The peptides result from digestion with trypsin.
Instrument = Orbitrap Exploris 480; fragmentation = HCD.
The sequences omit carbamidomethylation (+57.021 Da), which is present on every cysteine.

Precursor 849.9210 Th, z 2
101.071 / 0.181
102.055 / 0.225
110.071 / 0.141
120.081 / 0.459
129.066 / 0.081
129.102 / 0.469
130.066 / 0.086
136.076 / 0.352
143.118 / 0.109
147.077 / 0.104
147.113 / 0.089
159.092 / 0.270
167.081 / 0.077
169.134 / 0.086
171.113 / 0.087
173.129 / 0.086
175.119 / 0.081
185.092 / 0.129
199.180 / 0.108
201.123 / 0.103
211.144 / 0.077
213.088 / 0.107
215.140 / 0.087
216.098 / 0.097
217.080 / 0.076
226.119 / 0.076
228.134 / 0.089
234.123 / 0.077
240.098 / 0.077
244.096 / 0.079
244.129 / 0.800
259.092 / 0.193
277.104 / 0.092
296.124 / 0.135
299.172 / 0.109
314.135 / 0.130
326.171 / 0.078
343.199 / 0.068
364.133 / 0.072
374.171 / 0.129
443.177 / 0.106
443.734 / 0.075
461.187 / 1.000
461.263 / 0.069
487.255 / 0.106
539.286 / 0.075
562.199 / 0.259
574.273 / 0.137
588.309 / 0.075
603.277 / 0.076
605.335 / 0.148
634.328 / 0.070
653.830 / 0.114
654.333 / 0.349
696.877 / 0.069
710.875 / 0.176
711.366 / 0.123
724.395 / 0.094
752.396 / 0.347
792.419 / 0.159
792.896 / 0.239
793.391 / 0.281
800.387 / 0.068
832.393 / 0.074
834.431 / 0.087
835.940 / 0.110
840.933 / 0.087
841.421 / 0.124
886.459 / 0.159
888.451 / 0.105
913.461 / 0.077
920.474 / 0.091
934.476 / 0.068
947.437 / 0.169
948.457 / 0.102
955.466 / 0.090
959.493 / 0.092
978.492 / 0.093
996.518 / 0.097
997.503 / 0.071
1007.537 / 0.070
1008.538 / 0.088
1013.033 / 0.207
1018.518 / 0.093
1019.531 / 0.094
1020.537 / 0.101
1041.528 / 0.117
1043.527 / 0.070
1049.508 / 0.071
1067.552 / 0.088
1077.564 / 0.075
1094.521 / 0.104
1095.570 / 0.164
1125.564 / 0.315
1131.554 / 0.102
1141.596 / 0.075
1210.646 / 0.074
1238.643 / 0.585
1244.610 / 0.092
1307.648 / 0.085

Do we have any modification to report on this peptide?
No reportable modification.

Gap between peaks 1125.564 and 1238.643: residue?
Between the peaks lies a gap of 113.079, matching leucine or isoleucine (L/I), for which the residue mass is 113.084.

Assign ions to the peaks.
[(102.055, "E immonium"), (120.081, "F immonium"), (259.092, "y2-H2O"), (277.104, "y2"), (296.124, "internal-PSE-H2O"), (314.135, "internal-PSE"), (364.133, "y3"), (374.171, "internal-PFE"), (443.177, "y4-H2O"), (461.187, "y4"), (487.255, "internal-PFEL"), (574.273, "y5"), (588.309, "b5-NH3"), (605.335, "b5"), (752.396, "b6"), (947.437, "y8"), (978.492, "b8-H2O"), (996.518, "b8"), (1094.521, "y9"), (1125.564, "b9"), (1210.646, "a10"), (1238.643, "b10")]

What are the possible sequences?
KESLFFPFELPSEE
Est. probability: 0.99

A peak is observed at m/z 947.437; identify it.
The signal at m/z 947.437 corresponds to y8, namely the last 8 residues (PFELPSEE), charge 1+.